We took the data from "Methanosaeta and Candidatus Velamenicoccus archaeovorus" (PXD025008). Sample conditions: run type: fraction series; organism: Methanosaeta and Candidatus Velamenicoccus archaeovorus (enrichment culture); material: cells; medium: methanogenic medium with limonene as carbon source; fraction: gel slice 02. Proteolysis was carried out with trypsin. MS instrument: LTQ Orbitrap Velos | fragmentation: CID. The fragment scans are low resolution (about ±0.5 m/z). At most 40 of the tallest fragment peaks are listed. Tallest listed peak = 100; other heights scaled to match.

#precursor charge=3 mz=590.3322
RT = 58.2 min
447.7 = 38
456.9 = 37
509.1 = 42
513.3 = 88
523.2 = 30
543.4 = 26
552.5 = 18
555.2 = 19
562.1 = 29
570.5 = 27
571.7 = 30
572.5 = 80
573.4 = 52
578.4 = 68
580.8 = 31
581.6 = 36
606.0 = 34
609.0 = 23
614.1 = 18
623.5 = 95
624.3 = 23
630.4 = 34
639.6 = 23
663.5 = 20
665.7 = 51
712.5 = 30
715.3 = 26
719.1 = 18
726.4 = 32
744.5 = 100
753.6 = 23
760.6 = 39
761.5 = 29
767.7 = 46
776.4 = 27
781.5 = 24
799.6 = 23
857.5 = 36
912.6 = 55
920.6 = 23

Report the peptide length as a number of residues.
Its length is 16 residues.

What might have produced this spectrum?
* AREELISIINSPLDAK [confident, 99%]

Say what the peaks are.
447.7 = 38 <?>
456.9 = 37 <b8++>
509.1 = 42 <?>
513.3 = 88 <b9++>
523.2 = 30 <?>
543.4 = 26 <y5+>
552.5 = 18 <?>
555.2 = 19 <?>
562.1 = 29 <?>
570.5 = 27 <b10++>
571.7 = 30 <?>
572.5 = 80 <?>
573.4 = 52 <?>
578.4 = 68 <?>
580.8 = 31 <?>
581.6 = 36 <?>
606.0 = 34 <?>
609.0 = 23 <?>
614.1 = 18 <b11++>
623.5 = 95 <?>
624.3 = 23 <?>
630.4 = 34 <y6+>
639.6 = 23 <?>
663.5 = 20 <?>
665.7 = 51 <?>
712.5 = 30 <b6+>
715.3 = 26 <?>
719.1 = 18 <b13++>
726.4 = 32 <?>
744.5 = 100 <y7+>
753.6 = 23 <?>
760.6 = 39 <?>
761.5 = 29 <?>
767.7 = 46 <?>
776.4 = 27 <b14++>
781.5 = 24 <b7-H2O+>
799.6 = 23 <b7+>
857.5 = 36 <y8+>
912.6 = 55 <b8+>
920.6 = 23 <?>

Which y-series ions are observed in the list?
y5, y6, y7 and y8.

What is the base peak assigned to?
The peak at m/z 744.5 belongs to y7+, i.e. the last 7 residues (NSPLDAK), charge 1+.